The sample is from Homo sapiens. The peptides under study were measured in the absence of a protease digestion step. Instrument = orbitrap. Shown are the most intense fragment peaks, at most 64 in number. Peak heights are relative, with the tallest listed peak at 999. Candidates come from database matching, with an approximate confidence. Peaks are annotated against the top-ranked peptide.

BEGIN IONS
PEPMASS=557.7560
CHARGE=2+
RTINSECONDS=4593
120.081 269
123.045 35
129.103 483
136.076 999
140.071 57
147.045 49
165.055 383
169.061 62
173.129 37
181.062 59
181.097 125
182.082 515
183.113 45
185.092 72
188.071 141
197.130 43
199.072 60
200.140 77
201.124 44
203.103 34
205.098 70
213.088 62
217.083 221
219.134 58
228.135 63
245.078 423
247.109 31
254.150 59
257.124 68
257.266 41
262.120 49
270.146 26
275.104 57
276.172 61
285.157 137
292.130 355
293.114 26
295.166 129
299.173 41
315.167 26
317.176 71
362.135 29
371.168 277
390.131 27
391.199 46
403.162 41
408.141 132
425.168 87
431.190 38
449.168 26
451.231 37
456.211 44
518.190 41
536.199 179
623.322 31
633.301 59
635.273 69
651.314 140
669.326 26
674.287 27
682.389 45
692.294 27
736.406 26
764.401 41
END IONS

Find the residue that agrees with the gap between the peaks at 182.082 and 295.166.
Measured gap 113.084 versus residue mass 113.084: a match to leucine or isoleucine (L/I).

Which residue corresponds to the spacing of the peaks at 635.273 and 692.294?
Here the gap is 57.021, a match for glycine (G) with its residue mass of 57.021.

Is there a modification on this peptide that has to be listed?
No, there is none to report.

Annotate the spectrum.
136.076: Y immonium
182.082: y1
217.083: a2
245.078: b2
285.157: int QVG
295.166: y2
299.173: int GQL
390.131: b3-H2O
391.199: int YQV
408.141: b3
518.190: b4-H2O
536.199: b4
635.273: b5
692.294: b6

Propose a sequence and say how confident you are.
{"DEYQVGQLY": "near certain, 99%"}